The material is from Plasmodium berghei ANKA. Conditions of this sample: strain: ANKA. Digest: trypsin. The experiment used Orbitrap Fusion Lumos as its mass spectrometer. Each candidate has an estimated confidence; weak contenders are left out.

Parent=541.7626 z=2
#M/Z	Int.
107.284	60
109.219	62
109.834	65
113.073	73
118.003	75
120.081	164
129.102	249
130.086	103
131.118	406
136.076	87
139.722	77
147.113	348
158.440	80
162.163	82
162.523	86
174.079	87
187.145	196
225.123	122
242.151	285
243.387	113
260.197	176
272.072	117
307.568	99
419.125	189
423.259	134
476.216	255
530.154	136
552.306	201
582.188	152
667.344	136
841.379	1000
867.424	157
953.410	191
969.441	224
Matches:
#1 IQC[+57.0215]EEYLK, probability 99%
Modified residues: carbamidomethylation on C3
Theoretical neutral mass: 1081.5114 Da
Bond coverage: 6 of 7
Taxon: Plasmodium berghei
Neutral mass: 1081.511 Da
Order taken from the database: C3-E4
Assignments: 129.102 y1-H2O; 130.086 y1-NH3; 136.076 immonium Y; 147.113 y1; 225.123 b2-NH3; 242.151 b2; 260.197 y2; 419.125 int C[+57.0215]EE; 423.259 y3; 476.216 y7-H2O++; 552.306 y4; 582.188 int C[+57.0215]EEY; 841.379 y6; 969.441 y7